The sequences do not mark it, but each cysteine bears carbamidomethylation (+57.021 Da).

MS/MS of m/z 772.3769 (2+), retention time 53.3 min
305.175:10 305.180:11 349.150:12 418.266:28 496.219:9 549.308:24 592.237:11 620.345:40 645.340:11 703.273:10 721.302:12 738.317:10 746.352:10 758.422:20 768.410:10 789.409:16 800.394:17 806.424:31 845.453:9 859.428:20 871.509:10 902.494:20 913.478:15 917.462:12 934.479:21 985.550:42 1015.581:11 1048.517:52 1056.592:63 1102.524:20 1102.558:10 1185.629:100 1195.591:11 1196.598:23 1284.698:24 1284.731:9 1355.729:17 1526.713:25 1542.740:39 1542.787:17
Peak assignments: {"y3 +ASK": 305.18, "y4 +L": 418.27, "y5 +M": 549.31, "y6 +A": 620.35, "y7 +W": 806.42, "y8 +Q": 934.48, "y9 +N": 1048.52, "y10 +F": 1195.59, "b4": 349.15, "b5 +F": 496.22, "b7 +NQ": 738.32, "y8-NH3": 917.46, "b7-NH3": 721.30}
Shortlist: {"SGGFFNQWAMLASK": "99%"}
Formula: C71H102N18O19S
Monoisotopic mass: 1542.7289 Da
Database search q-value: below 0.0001
Neutral mass: 1542.739 Da
Order taken from the database: S1-F4, A12-K14

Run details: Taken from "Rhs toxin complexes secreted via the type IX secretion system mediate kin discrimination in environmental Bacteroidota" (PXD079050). Species of origin: Chryseobacterium nematophagum. Sample details: material: culture supernatant (secreted proteins); genotype: wild type; time: overnight culture; extract: TCA precipitation. Proteins were subjected to digestion with trypsin. Data were collected on timsTOF HT.